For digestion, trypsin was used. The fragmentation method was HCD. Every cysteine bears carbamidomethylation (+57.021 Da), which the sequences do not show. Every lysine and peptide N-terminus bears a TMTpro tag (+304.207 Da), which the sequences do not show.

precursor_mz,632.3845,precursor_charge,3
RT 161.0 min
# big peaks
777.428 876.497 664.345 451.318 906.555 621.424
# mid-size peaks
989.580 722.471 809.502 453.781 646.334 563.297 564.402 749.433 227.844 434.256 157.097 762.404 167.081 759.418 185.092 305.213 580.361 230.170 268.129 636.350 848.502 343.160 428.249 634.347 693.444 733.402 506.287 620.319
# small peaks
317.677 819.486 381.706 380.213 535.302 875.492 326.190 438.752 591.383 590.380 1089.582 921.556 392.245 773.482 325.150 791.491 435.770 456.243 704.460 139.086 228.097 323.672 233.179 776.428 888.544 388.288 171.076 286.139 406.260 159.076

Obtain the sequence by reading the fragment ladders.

Converting the precursor at m/z 632.3845 (3+) to neutral mass gives 1894.132 Da.

y ladder as read from the C-terminus, with water plus a proton (19.018) as the base:
y1 451.318: +432.300 = K(+304.21)
y2 564.402: +113.084 = L/I
y3 621.424: +57.022 = G
y4 722.471: +101.047 = T
y5 809.502: +87.031 = S
y6 906.555: +97.053 = P
The gap from the last y ion to the whole peptide (MH+) is 988.58, which corresponds to residues left unassigned

We read the b series from the N-terminus, starting from a proton (1.007):
b1 434.256: +433.249 = E with the terminal +304.21
b2 563.297: +129.041 = E
b3 664.345: +101.048 = T
b4 777.428: +113.083 = L/I
b5 876.497: +99.069 = V
b6 989.580: +113.083 = L/I

EETLVIPSTGIK is the matched peptide, and its calculated mass is 1894.127 Da. These steps cannot tell L from I.

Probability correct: 99%
Ion assignments: 777.428 -> b4, 876.497 -> b5, 664.345 -> b3, 451.318 -> y1, 906.555 -> y6, 621.424 -> y3, 989.580 -> b6, 722.471 -> y4, 809.502 -> y5, 453.781 -> y6²⁺, 646.334 -> b3-H2O, 563.297 -> b2, 564.402 -> y2, 749.433 -> a4, 434.256 -> b1, 157.097 -> internal PS-CO, 167.081 -> internal PS-H2O, 759.418 -> b4-H2O, 185.092 -> internal PS, 305.213 -> cleaved tag, 268.129 -> internal PST-H2O, 636.350 -> a3, 848.502 -> a5, 343.160 -> internal PSTG, 535.302 -> a2, 791.491 -> y5-H2O, 456.243 -> internal PSTGI, 704.460 -> y4-H2O, 888.544 -> y6-H2O, 286.139 -> internal PST, 406.260 -> a1, 159.076 -> internal TG
Likely also present: SNQQLVDIIEK [z=3] - 506.287 -> b2, 580.361 -> y2, 634.347 -> b3, 693.444 -> y3, 762.404 -> b4, 875.492 -> b5, 921.556 -> y5, 1089.582 -> b7